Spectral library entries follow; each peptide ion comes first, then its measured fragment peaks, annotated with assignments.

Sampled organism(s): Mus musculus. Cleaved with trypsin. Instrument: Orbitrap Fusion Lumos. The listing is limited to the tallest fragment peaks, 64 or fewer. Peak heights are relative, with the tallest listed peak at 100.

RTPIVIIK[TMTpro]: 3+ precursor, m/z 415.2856
110.071 ... 6; 112.087 ... 2 imm(R-NH3)
113.071 ... 3; 120.081 ... 24
136.075 ... 2; 148.878 ... 2
157.108 ... 5; 159.076 ... 24
161.038 ... 2; 164.110 ... 9
173.149 ... 2; 175.119 ... 3
177.102 ... 2; 183.149 ... 3 internal PI-CO
185.165 ... 2; 199.180 ... 5
211.144 ... 2 internal PI; 213.134 ... 7
214.130 ... 4; 216.098 ... 2
220.071 ... 1; 220.652 ... 3
229.100 ... 30; 230.161 ... 2 a2
230.170 ... 11; 238.082 ... 3
241.129 ... 6 b2-NH3; 257.095 ... 7
258.156 ... 15 b2; 305.214 ... 14 intact tag
311.184 ... 3; 323.225 ... 5
344.976 ... 21; 355.209 ... 3 b3
376.288 ... 5; 388.288 ... 4
396.271 ... 2; 404.282 ... 12
422.287 ... 3; 423.270 ... 5
440.297 ... 53 a4; 450.317 ... 4
451.267 ... 5 b4-NH3; 451.319 ... 100 y1
467.308 ... 8; 468.292 ... 64 b4
475.319 ... 6; 495.340 ... 4
504.330 ... 2; 521.355 ... 4
522.338 ... 6; 539.366 ... 88 a5
549.350 ... 2 b5-H2O; 550.334 ... 3 b5-NH3
564.403 ... 37 y2; 566.376 ... 2
567.361 ... 75 b5; 590.346 ... 4
608.423 ... 2; 635.422 ... 2
647.367 ... 4; 652.449 ... 39 a6
677.487 ... 5 y3; 680.444 ... 16 b6
Confidence: confident